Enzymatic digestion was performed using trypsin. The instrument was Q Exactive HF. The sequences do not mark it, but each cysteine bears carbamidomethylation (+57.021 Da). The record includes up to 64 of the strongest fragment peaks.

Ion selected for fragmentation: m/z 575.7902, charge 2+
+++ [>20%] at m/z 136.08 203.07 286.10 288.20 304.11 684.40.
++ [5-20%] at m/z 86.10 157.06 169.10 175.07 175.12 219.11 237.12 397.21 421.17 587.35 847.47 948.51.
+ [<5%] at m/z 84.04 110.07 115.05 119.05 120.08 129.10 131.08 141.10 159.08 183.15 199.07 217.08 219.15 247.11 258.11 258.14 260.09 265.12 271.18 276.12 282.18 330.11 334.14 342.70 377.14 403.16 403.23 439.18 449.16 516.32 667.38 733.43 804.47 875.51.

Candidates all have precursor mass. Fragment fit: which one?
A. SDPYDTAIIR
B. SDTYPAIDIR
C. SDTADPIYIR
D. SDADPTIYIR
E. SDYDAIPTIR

Select B (SDTYPAIDIR). In terms of matched b and y ions, the counts are 4 for A, 11 for B, 6 for C, 4 for D and 4 for E.

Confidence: very high
Identified fragments: 175.12 y(1), 288.20 y(2), 403.23 y(3), 516.32 y(4), 587.35 y(5), 684.40 y(6), 342.70 y(6) 2+, 847.47 y(7), 948.51 y(8), 203.07 b(2), 304.11 b(3), 271.18 y(2)-NH3, 667.38 y(6)-NH3, 286.10 b(3)-H2O, 449.16 b(4)-H2O, 175.07 a(2), 276.12 a(3), 141.10 int. PA-CO, 169.10 int. PA, 199.07 int. DT-H2O, 217.08 int. DT, 237.12 int. TY-CO, 247.11 int. TY-H2O, 265.12 int. TY, 282.18 int. PAI, 397.21 int. PAID, 86.10 imm L/I, 136.08 imm Y